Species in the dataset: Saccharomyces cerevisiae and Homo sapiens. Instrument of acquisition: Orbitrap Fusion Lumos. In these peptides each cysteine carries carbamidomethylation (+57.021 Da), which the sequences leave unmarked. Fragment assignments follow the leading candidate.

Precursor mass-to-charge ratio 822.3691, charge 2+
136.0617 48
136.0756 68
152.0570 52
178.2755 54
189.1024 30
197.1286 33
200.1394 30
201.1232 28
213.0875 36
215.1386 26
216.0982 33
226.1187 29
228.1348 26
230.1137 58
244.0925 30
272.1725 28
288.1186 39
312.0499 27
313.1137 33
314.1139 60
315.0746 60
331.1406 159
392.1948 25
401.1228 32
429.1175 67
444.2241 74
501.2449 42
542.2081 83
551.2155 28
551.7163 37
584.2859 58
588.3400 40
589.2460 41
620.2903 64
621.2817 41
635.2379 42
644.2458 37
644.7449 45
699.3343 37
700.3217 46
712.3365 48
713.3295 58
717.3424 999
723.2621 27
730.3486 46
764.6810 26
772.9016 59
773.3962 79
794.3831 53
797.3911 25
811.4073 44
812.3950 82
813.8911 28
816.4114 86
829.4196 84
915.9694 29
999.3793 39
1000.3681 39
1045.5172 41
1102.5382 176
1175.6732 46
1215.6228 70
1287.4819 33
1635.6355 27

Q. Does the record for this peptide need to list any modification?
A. Yes. To report: phosphorylation on S1.

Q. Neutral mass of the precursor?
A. Applying (m/z − 1.00728) × 2 yields 1642.724 Da.

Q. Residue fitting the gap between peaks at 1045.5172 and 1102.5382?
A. A residue mass of 57.0215, that of glycine (G), matches the observed gap of 57.0210.

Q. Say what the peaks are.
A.
392.19 → y3 +NMK
620.29 → y5 +PM
717.34 → y6 +P
816.41 → y7 +V
1045.52 → y9 +TQ
1102.54 → y10 +G
1215.62 → y11 +L
315.07 → b2 +S[Phospho]F
429.12 → b3 +N
700.32 → y6-NH3
331.14 → b3-H3PO4
444.22 → b4-H3PO4
501.24 → b5-H3PO4
730.35 → b7-H3PO4
829.42 → b8-H3PO4
401.12 → a3
197.13 → internal-VP
200.14 → internal-NL-CO
228.13 → internal-NL
230.11 → internal-TQ

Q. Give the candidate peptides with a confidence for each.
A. S[Phospho]FNLGTQVPPMNMK (99%)